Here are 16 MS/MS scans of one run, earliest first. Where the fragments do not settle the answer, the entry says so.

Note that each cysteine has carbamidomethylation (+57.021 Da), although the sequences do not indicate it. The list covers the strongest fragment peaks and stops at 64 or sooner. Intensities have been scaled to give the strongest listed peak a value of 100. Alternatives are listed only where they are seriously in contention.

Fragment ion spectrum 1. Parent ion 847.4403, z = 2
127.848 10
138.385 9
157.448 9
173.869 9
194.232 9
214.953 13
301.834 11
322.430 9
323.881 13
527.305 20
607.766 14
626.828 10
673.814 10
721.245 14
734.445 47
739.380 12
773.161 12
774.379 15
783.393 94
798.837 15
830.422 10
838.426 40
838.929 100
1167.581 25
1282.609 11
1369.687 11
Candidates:
* RVRDEHPSNANSLAK - low, 60%
Assigned peaks: 838.929 prec-NH3²⁺, 838.426 prec-H2O²⁺, 1167.581 y11, 527.305 b4, 774.379 b14²⁺, 1282.609 y12, 673.814 b12-NH3²⁺

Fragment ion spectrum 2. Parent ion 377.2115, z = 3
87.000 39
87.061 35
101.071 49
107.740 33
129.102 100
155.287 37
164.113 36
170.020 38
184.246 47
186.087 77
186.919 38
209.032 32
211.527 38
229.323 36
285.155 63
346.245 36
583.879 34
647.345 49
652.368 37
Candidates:
* VGQVVEGDAKK - fairly high, 90%
Cleavages seen: 3 of 10
Assigned peaks: 129.102 a2, 285.155 b3, 647.345 y6, 101.071 immonium Q, 346.245 y3

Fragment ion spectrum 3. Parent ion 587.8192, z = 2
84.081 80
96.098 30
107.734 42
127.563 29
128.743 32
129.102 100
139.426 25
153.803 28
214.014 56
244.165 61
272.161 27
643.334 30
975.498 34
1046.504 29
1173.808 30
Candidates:
* KATSIEETAPK - low, 60%
Assigned peaks: 129.102 y1-H2O, 84.081 immonium K-NH3, 244.165 y2, 975.498 y9

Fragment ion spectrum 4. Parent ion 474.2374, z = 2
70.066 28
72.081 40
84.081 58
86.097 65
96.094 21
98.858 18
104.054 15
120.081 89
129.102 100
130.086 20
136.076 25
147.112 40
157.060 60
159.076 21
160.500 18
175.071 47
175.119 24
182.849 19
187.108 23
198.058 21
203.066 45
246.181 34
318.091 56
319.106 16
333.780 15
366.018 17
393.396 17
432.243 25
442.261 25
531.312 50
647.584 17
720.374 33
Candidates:
* SDDVVGEVK - high, 99%
Cleavages seen: 6 of 8
Assigned peaks: 129.102 y1-H2O, 84.081 immonium K-NH3, 318.091 b3, 531.312 y5, 175.071 a2, 203.066 b2, 72.081 immonium V, 147.112 y1, 246.181 y2, 432.243 y4, 130.086 y1-NH3

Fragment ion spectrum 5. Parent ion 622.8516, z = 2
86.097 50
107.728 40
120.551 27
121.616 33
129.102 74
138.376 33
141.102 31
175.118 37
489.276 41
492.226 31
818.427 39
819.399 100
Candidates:
* KALITGGDSGIGR - fairly high, 90%
Cleavages seen: 3 of 12
Assigned peaks: 819.399 y9, 86.097 immonium L/I, 489.276 y5, 175.118 y1

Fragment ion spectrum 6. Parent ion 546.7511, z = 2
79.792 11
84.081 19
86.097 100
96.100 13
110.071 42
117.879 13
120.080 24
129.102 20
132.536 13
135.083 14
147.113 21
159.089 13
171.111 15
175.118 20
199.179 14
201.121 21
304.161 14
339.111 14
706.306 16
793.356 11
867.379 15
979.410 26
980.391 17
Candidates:
* LGESSWEER - high, 99%
Cleavages seen: 6 of 8
Assigned peaks: 86.097 immonium L/I, 979.410 y8, 175.118 y1, 706.306 y5, 171.111 b2, 304.161 y2, 159.089 immonium W, 793.356 y6

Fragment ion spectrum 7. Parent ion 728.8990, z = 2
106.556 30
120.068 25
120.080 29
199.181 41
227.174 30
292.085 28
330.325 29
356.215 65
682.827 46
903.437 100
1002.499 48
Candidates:
* LLEVVPEHIHDR - fairly high, 90%
Cleavages seen: 4 of 11
Assigned peaks: 903.437 y7, 356.215 b3, 1002.499 y8, 199.181 a2, 227.174 b2

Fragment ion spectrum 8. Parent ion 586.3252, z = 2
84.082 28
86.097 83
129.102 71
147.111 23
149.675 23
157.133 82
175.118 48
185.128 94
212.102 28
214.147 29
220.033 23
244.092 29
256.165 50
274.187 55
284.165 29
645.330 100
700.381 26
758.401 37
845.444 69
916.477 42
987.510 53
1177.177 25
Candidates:
* AIAASIGAQDVR - high, 99%
Cleavages seen: 7 of 11
Assigned peaks: 645.330 y6, 185.128 b2, 86.097 immonium L/I, 157.133 a2, 845.444 y8, 274.187 y2, 987.510 y10, 256.165 b3, 175.118 y1, 916.477 y9, 758.401 y7, 244.092 int QD

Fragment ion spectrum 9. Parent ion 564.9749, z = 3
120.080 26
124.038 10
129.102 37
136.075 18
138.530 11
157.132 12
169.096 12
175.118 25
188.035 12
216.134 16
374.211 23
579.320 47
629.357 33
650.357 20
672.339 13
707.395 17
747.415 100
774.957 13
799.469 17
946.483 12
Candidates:
* SKGSVVAIGM[Oxidation]PAGAYLR - fairly high, 90%
Cleavages seen: 7 of 16
Assigned peaks: 747.415 y7, 579.320 y5, 629.357 b7, 175.118 y1, 374.211 y7²⁺, 650.357 y6, 136.075 immonium Y, 799.469 b9, 216.134 b2, 169.096 int PA

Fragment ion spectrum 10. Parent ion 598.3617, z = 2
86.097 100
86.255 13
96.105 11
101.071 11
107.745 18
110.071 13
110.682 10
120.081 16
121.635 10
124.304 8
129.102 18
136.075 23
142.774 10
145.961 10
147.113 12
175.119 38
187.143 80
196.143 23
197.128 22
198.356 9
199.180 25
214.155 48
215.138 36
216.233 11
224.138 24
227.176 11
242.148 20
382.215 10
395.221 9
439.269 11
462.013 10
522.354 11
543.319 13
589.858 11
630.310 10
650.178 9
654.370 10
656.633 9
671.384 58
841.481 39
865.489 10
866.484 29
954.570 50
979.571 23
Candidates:
* QILGIGASPALR - fairly high, 90%
Cleavages seen: 5 of 11
Assigned peaks: 86.097 immonium L/I, 671.384 y7, 954.570 y10, 214.155 a2, 841.481 y9, 175.119 y1, 199.180 int IL-CO, 224.138 b2-H2O, 242.148 b2, 543.319 y5, 101.071 a1, 439.269 y4-NH3, 227.176 int IL, 589.858 prec-NH3²⁺, 395.221 b4-NH3

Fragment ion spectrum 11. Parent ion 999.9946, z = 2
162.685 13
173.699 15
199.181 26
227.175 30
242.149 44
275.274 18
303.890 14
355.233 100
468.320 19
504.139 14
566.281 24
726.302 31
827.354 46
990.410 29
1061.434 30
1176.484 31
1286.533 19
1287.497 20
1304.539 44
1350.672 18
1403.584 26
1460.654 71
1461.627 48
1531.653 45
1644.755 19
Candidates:
* LLQLAGVQDAYTCSSGSTK - high, 99%
Cleavages seen: 11 of 18
Assigned peaks: 355.233 b3, 1460.654 y14, 827.354 y8, 1531.653 y15, 242.149 int LQ, 1304.539 y12, 726.302 y7, 1176.484 y11, 227.175 b2, 990.410 y9, 199.181 a2, 1403.584 y13, 566.281 y6, 1287.497 y12-NH3, 468.320 b4, 1644.755 y16, 1286.533 y12-H2O

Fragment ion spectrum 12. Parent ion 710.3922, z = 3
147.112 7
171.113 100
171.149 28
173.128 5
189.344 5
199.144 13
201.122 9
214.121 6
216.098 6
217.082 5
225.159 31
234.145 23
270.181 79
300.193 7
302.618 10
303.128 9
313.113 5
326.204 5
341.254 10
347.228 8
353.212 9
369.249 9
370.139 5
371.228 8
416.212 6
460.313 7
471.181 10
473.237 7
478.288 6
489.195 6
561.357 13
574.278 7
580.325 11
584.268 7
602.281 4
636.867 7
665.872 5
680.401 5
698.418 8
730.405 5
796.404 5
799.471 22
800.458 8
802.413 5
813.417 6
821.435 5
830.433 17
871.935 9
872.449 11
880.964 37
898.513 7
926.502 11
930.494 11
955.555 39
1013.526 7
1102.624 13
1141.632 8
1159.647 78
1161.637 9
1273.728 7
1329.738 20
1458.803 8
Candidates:
* VAVVTGGSEGIGFGVTHTLLSK - high, 99%
Cleavages seen: 17 of 21
Assigned peaks: 171.113 b2, 270.181 b3, 1159.647 y11, 955.555 y9, 880.964 y18²⁺, 171.149 int VV-CO, 234.145 y2, 799.471 y7, 1329.738 y13, 830.433 y17²⁺, 1102.624 y10, 561.357 y5, 199.144 int VV, 872.449 y18-NH3²⁺, 580.325 y11²⁺, 930.494 y19²⁺, 341.254 a4, 369.249 b4, 201.122 int VT, 303.128 int TGGS, 371.228 int AVVT, 1141.632 y11-H2O, 1458.803 y14, 698.418 y6, 347.228 y3, 636.867 y12²⁺, 300.193 int VVT, 460.313 y4, 147.112 y1, 216.098 int TGG, 173.128 int VT-CO, 217.082 int SE, 821.435 y17-H2O²⁺, 680.401 y6-H2O

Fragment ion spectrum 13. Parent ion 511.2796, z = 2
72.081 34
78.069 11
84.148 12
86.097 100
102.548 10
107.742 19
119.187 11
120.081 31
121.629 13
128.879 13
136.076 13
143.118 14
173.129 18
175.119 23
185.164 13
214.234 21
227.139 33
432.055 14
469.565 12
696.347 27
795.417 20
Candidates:
* [Acetyl]-ALVDFMKR - fairly high, 90%
Cleavages seen: 3 of 7
Assigned peaks: 86.097 immonium L/I, 72.081 immonium V, 227.139 b2, 120.081 immonium F, 696.347 y5, 175.119 y1, 795.417 y6

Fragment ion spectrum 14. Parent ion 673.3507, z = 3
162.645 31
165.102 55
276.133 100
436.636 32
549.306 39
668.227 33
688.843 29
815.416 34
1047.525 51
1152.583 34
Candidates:
* FQIPGVESIHFVDTTTAR - fairly high, 90%
Cleavages seen: 5 of 17
Assigned peaks: 276.133 b2, 165.102 y3-H2O²⁺, 1047.525 y9, 549.306 y5, 815.416 y15²⁺, 688.843 y12²⁺

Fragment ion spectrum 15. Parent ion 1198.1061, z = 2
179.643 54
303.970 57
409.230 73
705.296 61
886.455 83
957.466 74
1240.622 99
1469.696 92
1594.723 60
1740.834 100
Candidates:
* LIADEITGIDNPWASLYNPHR - fairly high, 90%
Cleavages seen: 5 of 20
Assigned peaks: 1740.834 y15, 1240.622 y10, 1469.696 y12, 886.455 y7, 409.230 y3

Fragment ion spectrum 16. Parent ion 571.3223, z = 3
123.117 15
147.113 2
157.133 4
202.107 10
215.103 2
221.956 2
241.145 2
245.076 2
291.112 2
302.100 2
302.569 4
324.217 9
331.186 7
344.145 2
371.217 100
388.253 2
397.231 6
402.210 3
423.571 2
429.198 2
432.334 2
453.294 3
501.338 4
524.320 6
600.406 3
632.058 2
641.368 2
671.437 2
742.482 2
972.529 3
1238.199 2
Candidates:
* AIVDELVDDAAVLLQK - fairly high, 90%
Cleavages seen: 7 of 15
Assigned peaks: 157.133 a2, 501.338 y4, 972.529 y9, 600.406 y5, 671.437 y6, 388.253 y3, 742.482 y7, 147.113 y1

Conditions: This sample is of Aspergillus brasiliensis CBS 101740 origin. Sample details: strain: CBS 101740; material: conidia; treatment: pulsed light; dose: 1.24 J/cm2. Protease: trypsin. Acquired on Q Exactive HF.